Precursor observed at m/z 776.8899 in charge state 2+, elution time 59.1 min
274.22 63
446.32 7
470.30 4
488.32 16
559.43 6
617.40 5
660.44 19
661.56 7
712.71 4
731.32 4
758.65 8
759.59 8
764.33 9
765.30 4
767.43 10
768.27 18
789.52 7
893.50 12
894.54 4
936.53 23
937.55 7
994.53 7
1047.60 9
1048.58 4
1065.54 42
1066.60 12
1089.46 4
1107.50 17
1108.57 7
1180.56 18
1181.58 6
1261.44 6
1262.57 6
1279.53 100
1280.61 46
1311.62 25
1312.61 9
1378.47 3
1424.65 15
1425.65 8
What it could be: {"KLMDEFETIGDVR": 0.99}
Modifications: none; Precursor error: +3.2 ppm; Backbone bonds with an ion: 10 of 12; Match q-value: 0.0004; Measured neutral mass: 1551.765 Da
Marked peaks:
  1279.53 b11
  274.22 y2
  1280.61 b11 13C
  1065.54 y9
  1311.62 y11
  936.53 y8
  660.44 y6
  1180.56 y10
  1107.50 b9
  488.32 b4
  1424.65 y12
  1066.60 y9 13C
  893.50 b7
  1312.61 y11 13C
  764.33 b6
  1047.60 y9-H2O
  1425.65 y12 13C
  446.32 y4
  1108.57 b9 13C
  994.53 b8
  661.56 y6 13C
  937.55 y8 13C
  789.52 y7
  559.43 y5
  1181.58 y10 13C
  617.40 b5
  1089.46 b9-H2O
  765.30 b6 13C
  894.54 b7 13C
  470.30 b4-H2O

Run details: The sample is from Magallana gigas. The sample: material: gill mitochondria. Proteolysis: trypsin. Ion dissociation was performed by CID. Low-resolution MS/MS; allow 0.5 m/z on fragment masses.